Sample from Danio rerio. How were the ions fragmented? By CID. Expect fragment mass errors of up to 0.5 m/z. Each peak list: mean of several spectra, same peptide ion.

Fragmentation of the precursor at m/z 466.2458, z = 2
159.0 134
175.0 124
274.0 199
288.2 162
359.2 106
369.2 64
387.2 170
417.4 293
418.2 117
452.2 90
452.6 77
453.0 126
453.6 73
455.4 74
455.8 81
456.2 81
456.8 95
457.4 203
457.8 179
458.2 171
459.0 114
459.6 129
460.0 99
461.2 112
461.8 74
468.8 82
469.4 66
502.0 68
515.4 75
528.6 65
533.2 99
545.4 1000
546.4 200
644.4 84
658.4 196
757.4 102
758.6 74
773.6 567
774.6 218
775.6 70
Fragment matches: 175.0 -> y1; 288.2 -> y2; 417.4 -> y3; 545.4 -> y4; 658.4 -> y5; 773.6 -> y6; 159.0 -> b2; 274.0 -> b3; 387.2 -> b4; 515.4 -> b5; 644.4 -> b6; 757.4 -> b7; 369.2 -> b4-H2O; 457.4 -> parent-H2O++; 418.2 -> y3 M+1; 546.4 -> y4 M+1; 774.6 -> y6 M+1
Best candidate: SADLQELR
Chance of being right: 99%
Formula: C38H66N12O15
Intensity explained: 64%
Bonds covered: 6 of 7
Residues the ladder does not order: S1-A2